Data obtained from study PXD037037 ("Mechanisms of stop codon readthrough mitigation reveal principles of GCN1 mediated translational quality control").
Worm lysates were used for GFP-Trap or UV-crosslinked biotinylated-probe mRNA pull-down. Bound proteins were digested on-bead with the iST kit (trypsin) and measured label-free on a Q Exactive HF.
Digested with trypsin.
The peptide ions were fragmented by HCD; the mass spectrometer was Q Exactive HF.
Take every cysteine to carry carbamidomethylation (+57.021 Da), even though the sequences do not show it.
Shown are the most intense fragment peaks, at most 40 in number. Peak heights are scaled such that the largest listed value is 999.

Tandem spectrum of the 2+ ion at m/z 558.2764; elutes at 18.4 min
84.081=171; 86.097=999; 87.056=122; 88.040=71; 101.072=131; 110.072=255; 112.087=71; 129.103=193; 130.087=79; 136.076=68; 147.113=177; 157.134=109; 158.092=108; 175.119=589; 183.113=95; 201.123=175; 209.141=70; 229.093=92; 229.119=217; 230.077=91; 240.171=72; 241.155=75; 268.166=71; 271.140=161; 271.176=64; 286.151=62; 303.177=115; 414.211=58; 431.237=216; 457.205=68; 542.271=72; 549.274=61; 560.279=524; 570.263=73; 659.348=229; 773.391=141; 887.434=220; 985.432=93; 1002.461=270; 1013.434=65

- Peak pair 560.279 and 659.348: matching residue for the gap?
  The separation is 99.069, consistent with valine (V) at residue mass 99.068.

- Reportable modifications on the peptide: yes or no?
  No modification to report.

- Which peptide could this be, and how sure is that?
  IDNNVEQQR, very high, 99%

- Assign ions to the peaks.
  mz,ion
86.097,imm(L/I)
175.119,y1
560.279,y4
1002.461,y8
659.348,y5
887.434,y7
229.119,b2
431.237,y3
201.123,a2
773.391,y6
101.072,imm(Q)
87.056,imm(N)
303.177,y2
158.092,y1-NH3
985.432,y8-NH3
229.093,int(NN)
230.077,int(DN)
542.271,y4-H2O
112.087,imm(R-NH3)
88.040,imm(D)
457.205,b4
286.151,y2-NH3
549.274,p-H2O++
414.211,y3-NH3

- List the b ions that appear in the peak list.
  b2 and b4.